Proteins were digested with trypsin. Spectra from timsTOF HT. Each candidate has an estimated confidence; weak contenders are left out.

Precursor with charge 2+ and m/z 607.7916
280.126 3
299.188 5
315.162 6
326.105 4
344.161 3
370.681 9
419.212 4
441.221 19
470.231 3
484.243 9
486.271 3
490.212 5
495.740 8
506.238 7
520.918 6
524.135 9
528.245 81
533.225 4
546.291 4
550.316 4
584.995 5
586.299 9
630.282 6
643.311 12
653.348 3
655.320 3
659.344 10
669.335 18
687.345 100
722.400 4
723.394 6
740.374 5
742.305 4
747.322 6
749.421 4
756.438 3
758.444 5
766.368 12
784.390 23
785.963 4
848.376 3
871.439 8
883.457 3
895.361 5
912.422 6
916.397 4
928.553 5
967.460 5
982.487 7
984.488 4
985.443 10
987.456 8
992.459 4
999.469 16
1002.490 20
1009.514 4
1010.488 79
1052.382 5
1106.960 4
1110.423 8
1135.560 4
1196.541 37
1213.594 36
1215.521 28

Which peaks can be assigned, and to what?
  441.221 b8(2+)
  484.243 y8-H2O(2+)
  528.245 y4
  586.299 b5
  659.344 a6
  669.335 b6-H2O
  687.345 b6
  784.390 b7
  967.460 y8-H2O
  1010.488 b9

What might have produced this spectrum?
{"TQARETPPEW": 0.95}

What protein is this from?
Fibrinogen alpha chain (A0A8D1JIP8), residues 240 to 249; it is shared, with other genes numbering 16.

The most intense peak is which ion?
It is b6 at m/z 687.345: the first 6 residues (TQARET), charge 1+.

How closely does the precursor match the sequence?
The calculated m/z comes out at 607.7937, for an error of -3.4 ppm.